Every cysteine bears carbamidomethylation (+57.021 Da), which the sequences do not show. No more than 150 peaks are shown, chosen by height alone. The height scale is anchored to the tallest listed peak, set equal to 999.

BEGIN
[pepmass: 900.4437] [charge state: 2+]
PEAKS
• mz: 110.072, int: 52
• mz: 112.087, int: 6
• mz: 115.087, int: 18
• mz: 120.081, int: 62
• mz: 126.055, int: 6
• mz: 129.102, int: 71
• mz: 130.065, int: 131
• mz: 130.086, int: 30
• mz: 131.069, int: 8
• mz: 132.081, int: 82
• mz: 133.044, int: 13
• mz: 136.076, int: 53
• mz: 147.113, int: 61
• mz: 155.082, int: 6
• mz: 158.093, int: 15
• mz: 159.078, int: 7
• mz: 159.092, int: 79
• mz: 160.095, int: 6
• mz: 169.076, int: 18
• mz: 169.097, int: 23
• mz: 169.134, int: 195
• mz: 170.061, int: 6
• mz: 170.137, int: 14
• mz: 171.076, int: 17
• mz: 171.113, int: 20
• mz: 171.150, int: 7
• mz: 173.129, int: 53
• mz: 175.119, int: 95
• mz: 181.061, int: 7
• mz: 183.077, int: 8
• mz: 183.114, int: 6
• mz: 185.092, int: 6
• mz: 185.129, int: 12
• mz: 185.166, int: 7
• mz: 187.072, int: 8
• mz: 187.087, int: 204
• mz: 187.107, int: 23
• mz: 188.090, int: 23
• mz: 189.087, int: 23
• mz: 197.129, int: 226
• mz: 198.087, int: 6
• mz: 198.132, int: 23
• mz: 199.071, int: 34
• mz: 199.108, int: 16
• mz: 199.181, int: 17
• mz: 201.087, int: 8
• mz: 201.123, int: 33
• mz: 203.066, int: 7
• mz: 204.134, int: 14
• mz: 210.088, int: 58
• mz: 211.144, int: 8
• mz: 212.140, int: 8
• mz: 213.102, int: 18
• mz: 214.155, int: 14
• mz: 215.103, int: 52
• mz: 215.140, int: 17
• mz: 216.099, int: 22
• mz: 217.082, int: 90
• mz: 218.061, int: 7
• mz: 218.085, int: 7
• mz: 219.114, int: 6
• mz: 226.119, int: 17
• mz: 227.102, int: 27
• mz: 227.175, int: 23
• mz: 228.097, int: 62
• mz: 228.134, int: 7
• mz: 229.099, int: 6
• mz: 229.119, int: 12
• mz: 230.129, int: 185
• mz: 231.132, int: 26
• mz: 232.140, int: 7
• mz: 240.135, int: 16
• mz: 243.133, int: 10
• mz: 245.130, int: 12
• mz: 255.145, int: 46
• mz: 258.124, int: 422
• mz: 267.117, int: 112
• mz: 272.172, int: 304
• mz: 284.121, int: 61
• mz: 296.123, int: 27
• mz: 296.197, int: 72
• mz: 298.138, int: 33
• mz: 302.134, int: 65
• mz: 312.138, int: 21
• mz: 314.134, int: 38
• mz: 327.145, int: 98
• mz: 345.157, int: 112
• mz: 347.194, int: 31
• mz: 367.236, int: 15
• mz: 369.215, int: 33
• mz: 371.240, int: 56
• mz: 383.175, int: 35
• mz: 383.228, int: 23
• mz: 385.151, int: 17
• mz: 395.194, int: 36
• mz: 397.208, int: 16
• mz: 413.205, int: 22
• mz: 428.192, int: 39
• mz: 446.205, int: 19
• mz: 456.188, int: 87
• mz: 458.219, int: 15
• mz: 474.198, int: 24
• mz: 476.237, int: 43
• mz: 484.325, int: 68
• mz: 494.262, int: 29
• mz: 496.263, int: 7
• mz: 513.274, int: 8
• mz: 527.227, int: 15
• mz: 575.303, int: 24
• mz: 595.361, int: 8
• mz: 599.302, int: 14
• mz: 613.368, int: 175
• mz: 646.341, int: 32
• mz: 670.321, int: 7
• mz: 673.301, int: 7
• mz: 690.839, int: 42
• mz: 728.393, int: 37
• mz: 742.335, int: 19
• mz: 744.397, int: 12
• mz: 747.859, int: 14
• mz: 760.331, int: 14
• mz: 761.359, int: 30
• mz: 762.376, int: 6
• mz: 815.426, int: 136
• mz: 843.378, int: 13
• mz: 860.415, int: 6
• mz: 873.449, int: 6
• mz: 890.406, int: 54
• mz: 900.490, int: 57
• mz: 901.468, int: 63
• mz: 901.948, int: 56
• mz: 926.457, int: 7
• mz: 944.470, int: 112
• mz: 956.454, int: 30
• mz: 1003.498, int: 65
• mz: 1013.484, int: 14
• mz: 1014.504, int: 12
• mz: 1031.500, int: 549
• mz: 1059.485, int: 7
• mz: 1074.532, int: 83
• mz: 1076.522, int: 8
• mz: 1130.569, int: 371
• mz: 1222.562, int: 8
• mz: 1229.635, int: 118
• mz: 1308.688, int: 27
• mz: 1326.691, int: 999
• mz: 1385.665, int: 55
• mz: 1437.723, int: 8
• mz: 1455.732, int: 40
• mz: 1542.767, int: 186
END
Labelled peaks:
- y1 +R, 175.119
- y2 +P, 272.172
- y3 +V, 371.240
- y4 +L, 484.325
- y5 +E, 613.368
- y6 +D, 728.393
- y7 +S, 815.426
- y8 +E, 944.470
- y9 +S, 1031.500
- y10 +V, 1130.569
- y11 +V, 1229.635
- y12 +P, 1326.691
- y13 +E, 1455.732
- y14 +S, 1542.767
- b2 +AW, 258.124
- b3 +S, 345.157
- b4 +E, 474.198
- b6 +PV, 670.321
- y1-NH3, 158.093
- y2-NH3, 255.145
- y5-H2O, 595.361
- y8-H2O, 926.457
- y9-H2O, 1013.484
- y12-H2O, 1308.688
- y13-H2O, 1437.723
- b3-H2O, 327.145
- b4-H2O, 456.188
- a2, 230.129
- a4, 446.205
- VS-H2O internal, 169.097
- PV-CO internal, 169.134
- VS internal, 187.107
- SE-CO internal, 189.087
- PV internal, 197.129
- SE-H2O internal, 199.071
- EP-CO internal, 199.108
- SD internal, 203.066
- EL-CO internal, 215.140
- SE internal, 217.082
- EP internal, 227.102
- EL internal, 243.133
- SEP-H2O internal, 296.123
- PVV internal, 296.197
- SEP internal, 314.134
- PVVS internal, 383.228
- SEPV internal, 413.205
- PVVSES internal, 599.302
- imm. R-NH3, 112.087
- imm. W, 159.092
- imm. W isotope, 160.095
- PV-CO internal isotope, 170.137
- PV internal isotope, 198.132
- SE internal isotope, 218.085
- a2 isotope, 231.132
Suggested sequence: AWSEPVVSESDELVPR - 99%
Theoretical neutral mass: 1798.8737 Da | Cleavages seen: 14 of 15 | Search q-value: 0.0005 | Precursor neutral mass: 1798.873 Da | Order taken from the database: A1-W2

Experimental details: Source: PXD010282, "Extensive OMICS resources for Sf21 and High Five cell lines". The study's record names Spodoptera frugiperda and Trichoplusia ni. Conditions of this sample: strain: Sf21; material: cells; extract: tryptic peptides, high pH reversed-phase prefractionated; method: MaxQuant Andromeda peak list, HCD FTMS. The protein sample was treated with trypsin for digestion. Charge deconvolution was applied to those fragments whose charge was readable.